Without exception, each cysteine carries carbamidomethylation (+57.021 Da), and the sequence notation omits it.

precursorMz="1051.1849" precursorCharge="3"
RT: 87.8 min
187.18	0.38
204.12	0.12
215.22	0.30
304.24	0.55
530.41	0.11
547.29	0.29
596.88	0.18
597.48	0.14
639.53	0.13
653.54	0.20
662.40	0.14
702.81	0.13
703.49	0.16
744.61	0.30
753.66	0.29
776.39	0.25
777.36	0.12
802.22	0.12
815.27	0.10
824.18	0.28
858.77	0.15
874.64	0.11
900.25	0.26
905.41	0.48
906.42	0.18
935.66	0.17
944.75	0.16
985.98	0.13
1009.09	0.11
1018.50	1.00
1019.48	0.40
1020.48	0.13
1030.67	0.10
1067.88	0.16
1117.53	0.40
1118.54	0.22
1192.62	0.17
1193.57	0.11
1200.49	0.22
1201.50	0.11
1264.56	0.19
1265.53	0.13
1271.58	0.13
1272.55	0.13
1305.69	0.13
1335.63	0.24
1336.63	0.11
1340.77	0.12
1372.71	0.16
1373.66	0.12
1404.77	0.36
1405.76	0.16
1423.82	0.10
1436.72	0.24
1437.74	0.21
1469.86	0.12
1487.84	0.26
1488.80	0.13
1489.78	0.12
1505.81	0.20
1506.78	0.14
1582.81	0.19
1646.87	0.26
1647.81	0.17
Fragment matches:
ion	m/z
y2	304.24
y5	547.29
y7	776.39
y8	905.41
y9	1018.50
y10	1117.53
y11	1264.56
y12	1335.63
y13	1436.72
y15	1646.87
y15^2+	824.18
y16^2+	874.64
b2	215.22
b10	1192.62
b10^2+	596.88
b11	1305.69
b11^2+	653.54
b12	1404.77
b13	1505.81
b13^2+	753.66
b14^2+	802.22
b15^2+	858.77
b17^2+	944.75
b19^2+	1067.88
b13-H2O	1487.84
b16-H2O^2+	900.25
b17-H2O^2+	935.66
b18-H2O^2+	1009.09
a2	187.18
y6 or a6	662.40
y7 isotope	777.36
y8 isotope	906.42
y9 isotope	1019.48
y10 isotope	1118.54
b10 isotope	1193.57
y11 isotope	1265.53
y12 isotope	1336.63
b12 isotope	1405.76
y13 isotope	1437.74
b13 isotope	1506.78
y15 isotope	1647.81
Sequences that fit:
* TILQM[Oxidation]SLDHHIVTPLTAM[Oxidation]VIENDAGDER: secure, 99%
Modified residues: oxidation on M5 and oxidation on M18; Calculated monoisotopic mass: 3150.5326 Da; Bonds covered: 15 of 27; Precursor neutral mass: 3150.533 Da

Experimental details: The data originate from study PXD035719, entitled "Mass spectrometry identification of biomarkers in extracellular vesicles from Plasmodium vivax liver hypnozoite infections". The sample: material: plasma extracellular vesicles. Proteolytic enzyme: trypsin. How were the spectra acquired? On Orbitrap Fusion Lumos, using HCD. Fragment m/z values are accurate only to about 0.5.